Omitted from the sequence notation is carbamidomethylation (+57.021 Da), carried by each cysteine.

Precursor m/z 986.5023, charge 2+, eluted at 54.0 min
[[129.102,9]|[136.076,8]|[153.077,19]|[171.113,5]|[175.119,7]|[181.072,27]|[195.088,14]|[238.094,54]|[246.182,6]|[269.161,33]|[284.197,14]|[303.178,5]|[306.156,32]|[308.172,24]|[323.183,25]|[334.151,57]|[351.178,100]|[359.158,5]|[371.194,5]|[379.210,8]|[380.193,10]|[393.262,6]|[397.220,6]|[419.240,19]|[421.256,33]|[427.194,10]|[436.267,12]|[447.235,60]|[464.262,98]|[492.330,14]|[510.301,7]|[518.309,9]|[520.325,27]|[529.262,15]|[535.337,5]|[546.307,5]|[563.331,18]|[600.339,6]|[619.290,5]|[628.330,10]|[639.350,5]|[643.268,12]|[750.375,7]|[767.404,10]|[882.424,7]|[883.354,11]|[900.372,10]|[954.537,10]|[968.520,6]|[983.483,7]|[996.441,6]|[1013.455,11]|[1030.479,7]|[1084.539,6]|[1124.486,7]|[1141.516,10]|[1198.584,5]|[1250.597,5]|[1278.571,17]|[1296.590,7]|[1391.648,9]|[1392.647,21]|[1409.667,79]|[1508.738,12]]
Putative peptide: (carb)-HGLLVPNNTTDQELQHI (99%)
PTMs: carbamylation on the N-terminus
Chemical formula: C84H134N26O29
Monoisotopic mass: 1970.9810 Da
Precursor mass error: +4.6 ppm
From protein: Eukaryotic translation initiation factor 6 (EIF6, P56537)
Observed mass: 1970.990 Da
Fragment assignments: 269.161: y2 +HI, 397.220: y3 +Q, 510.301: y4 +L, 639.350: y5 +E, 767.404: y6 +Q, 882.424: y7 +D, 983.483: y8 +T, 1084.539: y9 +T, 1198.584: y10 +N, 1409.667: y12 +PN, 1508.738: y13 +V, 181.072: b1 +(carb)-H, 238.094: b2 +G, 351.178: b3 +L, 464.262: b4 +L, 563.331: b5 +V, 379.210: y3-H2O, 380.193: y3-NH3, 750.375: y6-NH3, 1391.648: y12-H2O, 1392.647: y12-NH3, 153.077: a1, 323.183: a3, 436.267: a4, 535.337: a5, 171.113: internal-GL, 284.197: internal-GLL, 371.194: internal-QEL, 427.194: internal-PNNT, 643.268: internal-PNNTTD

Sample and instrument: The sample was taken from Homo sapiens. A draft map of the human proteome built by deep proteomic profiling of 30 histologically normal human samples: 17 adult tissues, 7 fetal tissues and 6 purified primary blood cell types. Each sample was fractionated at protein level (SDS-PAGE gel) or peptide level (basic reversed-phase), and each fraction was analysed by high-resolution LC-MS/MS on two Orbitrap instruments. Sample details: clinical group: histologically normal; time: adult; material: monocytes; extract: basic reversed-phase peptide fractionation; method: basic reversed-phase fractionation, LTQ Orbitrap Elite; fraction: 07. Dissociation method: HCD.